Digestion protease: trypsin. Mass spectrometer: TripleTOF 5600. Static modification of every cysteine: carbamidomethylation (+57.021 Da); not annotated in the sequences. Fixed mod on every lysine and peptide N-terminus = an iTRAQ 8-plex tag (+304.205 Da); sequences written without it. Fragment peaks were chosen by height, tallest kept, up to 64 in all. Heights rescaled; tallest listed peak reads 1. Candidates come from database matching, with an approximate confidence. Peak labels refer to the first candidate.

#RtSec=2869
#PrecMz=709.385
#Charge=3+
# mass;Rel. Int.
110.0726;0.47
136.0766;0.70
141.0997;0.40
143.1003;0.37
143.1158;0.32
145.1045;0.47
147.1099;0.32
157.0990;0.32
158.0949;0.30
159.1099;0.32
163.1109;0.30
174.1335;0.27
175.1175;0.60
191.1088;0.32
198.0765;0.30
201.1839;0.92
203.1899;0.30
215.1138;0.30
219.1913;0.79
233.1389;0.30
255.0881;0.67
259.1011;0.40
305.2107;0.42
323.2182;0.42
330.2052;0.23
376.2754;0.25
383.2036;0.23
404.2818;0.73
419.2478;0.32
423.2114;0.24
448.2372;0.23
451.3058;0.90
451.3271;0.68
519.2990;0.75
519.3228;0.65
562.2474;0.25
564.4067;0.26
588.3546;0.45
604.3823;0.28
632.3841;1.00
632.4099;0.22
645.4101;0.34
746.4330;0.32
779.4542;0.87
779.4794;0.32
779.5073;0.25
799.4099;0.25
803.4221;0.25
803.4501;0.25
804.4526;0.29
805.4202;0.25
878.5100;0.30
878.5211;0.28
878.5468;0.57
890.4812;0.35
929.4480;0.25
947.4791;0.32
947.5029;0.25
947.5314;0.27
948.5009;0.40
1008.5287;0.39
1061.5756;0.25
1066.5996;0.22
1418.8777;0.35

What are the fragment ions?
175.1175 → y1
588.3546 → y6
803.4501 → y9
890.4812 → y10
947.4791 → y11
404.2818 → b1
519.2990 → b2
632.3841 → b3
779.4542 → b4
878.5211 → b5
1066.5996 → b7
158.0949 → y1-NH3
215.1138 → y2-NH3
604.3823 → a3
259.1011 → int GSGG
305.2107 → tag ion

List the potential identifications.
- VDIFVMGIGSGGTVTGVGR 99%

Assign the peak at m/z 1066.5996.
The identity of the m/z 1066.5996 peak is b7: the first 7 residues (VDIFVMG), charge 1+.

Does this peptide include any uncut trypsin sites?
None present.

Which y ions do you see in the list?
y1, y6, y9, y10 and y11.